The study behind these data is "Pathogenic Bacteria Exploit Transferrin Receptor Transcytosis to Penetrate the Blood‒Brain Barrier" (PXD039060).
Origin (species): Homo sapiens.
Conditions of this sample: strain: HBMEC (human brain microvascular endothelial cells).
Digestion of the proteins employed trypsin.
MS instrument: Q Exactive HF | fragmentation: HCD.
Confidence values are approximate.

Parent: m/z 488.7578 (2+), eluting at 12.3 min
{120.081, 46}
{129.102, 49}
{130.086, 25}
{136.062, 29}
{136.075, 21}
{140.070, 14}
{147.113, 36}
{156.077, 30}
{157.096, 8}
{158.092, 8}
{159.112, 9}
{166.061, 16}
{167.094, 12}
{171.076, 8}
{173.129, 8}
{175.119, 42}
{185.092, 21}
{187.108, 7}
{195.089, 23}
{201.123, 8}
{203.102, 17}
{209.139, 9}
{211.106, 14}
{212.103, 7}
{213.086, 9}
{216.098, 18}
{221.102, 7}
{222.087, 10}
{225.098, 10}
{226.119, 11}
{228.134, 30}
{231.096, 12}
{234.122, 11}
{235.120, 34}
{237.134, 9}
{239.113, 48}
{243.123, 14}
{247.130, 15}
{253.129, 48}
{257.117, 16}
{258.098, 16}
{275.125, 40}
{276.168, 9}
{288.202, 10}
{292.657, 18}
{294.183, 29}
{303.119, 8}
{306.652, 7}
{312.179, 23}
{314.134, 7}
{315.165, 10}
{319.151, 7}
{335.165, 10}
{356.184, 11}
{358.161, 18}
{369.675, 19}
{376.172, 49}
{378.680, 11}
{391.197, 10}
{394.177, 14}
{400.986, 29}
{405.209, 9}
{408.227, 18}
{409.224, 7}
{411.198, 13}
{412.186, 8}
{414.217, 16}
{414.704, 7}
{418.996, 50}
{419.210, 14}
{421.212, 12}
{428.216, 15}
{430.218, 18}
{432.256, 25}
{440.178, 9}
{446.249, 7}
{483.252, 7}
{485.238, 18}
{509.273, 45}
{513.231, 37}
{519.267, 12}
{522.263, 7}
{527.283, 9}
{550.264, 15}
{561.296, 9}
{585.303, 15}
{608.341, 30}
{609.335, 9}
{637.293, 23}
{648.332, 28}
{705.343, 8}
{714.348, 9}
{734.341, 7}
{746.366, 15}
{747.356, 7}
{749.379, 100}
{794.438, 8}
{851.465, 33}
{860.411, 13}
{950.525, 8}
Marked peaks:
175.119 y1 +R
288.202 y2 +L
432.256 y4 +SG
561.296 y5 +E
648.332 y6 +S
749.379 y7 +T
228.134 b2 +VQ
158.092 y1-NH3
860.411 y8-NH3
430.218 y8-H2O++
211.106 b2-NH3
Call: VQTSESGLR, 99%
Chemical formula: C39H69N13O16
Backbone bonds with an ion: 6 of 8
Taxon: Homo sapiens
Neutral mass: 975.501 Da
Termini: one end was not made by the enzyme